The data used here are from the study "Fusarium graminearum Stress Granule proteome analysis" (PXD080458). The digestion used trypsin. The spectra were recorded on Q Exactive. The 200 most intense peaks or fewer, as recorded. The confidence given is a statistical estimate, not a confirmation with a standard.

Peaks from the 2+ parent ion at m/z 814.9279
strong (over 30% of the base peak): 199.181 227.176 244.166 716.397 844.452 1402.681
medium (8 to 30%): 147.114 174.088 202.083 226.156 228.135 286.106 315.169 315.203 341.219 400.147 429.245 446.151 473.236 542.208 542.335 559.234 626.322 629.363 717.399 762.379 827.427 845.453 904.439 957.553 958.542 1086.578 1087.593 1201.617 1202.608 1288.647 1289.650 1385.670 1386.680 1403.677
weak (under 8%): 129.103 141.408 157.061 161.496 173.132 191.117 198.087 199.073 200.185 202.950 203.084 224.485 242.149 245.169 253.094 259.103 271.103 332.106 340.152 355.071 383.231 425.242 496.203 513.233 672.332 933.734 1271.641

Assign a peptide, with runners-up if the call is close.
LINSS[Formyl]EIQSSINAPK
Conf.: strong, 85%

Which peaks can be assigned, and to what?
a2 199.181; y8 844.452; y7 716.397; y2 244.166; y13 1402.681; b2 227.176; y12 1288.647; y11 1201.617; y13 M+1 1403.677; y4 429.245; y6 629.363; y9 957.553; int NS 202.083; y8-17 827.427; y12 M+1 1289.650; y3 315.203; y8 M+1 845.453; b13 1385.670; y5 542.335; b3 341.219; int NSS[Formyl]E 446.151; int INS 315.169; y10 1086.578; int NS-28 174.088; y7 M+1 717.399; y2-18 226.156; b13 M+1 1386.680; int IN 228.135; y1 147.114; int IQ 242.149; a2 M+1 200.185; b6 672.332; y2 M+1 245.169; y1-18 129.103; int NS M+1 203.084

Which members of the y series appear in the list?
y1, y2, y3, y4, y5, y6, y7, y8, y9, y10, y11, y12 and y13.

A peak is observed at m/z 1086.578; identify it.
m/z: 1086.578 | Ion: y10 | Description: the last 10 residues (EIQSSINAPK), charge 1+